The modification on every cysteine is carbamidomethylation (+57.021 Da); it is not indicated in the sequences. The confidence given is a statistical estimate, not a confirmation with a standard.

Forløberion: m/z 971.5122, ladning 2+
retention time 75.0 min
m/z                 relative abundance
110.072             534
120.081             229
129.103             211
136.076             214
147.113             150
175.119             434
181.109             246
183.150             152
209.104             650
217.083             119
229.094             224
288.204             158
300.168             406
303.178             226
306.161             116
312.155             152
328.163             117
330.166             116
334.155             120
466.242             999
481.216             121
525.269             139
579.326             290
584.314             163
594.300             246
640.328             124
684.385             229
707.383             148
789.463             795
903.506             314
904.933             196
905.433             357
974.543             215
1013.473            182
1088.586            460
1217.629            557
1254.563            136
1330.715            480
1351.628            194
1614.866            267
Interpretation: GGGGVGGGLLENANPLIYQR
Certainty: 0.99
Molecular formula: C84H136N26O27
Precursor mass error: +1.6 ppm
Explained intensity: 58%
Bond coverage: 12 of 19
Organism: Homo sapiens
Neutral mass: 1941.010 Da
Order not fixed by the main ion series: G6-L9, P15-L16
Identified fragments: 466.242 y3 | 789.463 y6 | 1217.629 y10 | 1330.715 y11 | 1088.586 y9 | 175.119 y1 | 300.168 a5 | 903.506 y7 | 579.326 y4 | 1614.866 y15 | 594.300 b9-H2O | 303.178 y2 | 229.094 b4 | 974.543 y8 | 136.076 imm. Y | 707.383 b10-H2O | 481.216 b8-H2O | 328.163 b5

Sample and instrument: Species of origin: Homo sapiens. Precursors were fragmented using HCD.